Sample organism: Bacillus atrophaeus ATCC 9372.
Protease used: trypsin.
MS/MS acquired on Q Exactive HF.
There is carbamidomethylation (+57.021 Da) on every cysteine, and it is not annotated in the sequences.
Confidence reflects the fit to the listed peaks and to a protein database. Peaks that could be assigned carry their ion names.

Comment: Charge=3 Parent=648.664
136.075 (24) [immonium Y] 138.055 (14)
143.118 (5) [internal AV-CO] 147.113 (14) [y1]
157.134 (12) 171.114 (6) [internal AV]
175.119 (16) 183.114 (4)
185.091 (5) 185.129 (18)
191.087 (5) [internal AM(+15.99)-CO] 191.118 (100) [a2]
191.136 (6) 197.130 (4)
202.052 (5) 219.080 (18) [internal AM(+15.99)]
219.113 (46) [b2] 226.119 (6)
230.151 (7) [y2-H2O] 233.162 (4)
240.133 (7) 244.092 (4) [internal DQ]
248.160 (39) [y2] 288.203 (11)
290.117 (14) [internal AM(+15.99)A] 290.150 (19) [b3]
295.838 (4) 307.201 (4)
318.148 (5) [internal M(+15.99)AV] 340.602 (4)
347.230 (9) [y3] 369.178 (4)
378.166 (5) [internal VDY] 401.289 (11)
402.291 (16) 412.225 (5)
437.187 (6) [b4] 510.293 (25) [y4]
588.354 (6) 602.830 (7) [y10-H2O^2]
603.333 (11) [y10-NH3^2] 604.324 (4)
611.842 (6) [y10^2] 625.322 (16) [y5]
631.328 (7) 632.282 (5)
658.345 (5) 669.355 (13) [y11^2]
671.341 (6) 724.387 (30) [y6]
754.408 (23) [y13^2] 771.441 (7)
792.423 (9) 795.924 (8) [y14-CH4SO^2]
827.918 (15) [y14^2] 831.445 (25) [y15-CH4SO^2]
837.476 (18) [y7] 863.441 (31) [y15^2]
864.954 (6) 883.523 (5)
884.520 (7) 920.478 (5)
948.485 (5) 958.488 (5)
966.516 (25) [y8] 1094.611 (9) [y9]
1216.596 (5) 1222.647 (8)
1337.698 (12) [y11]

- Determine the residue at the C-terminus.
  Lysine [K].

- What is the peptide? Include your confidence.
  1. AFAM(+15.99)AVDQKEIVDYVTK | 99%

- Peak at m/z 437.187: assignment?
  The peak at m/z 437.187 belongs to b4, i.e. the first 4 residues (AFAM), charge 1+.

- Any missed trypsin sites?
  Yes, 1: after K9.

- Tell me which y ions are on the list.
  y1, y2, y3, y4, y5, y6, y7, y8, y9, y10, y11, y13, y14 and y15.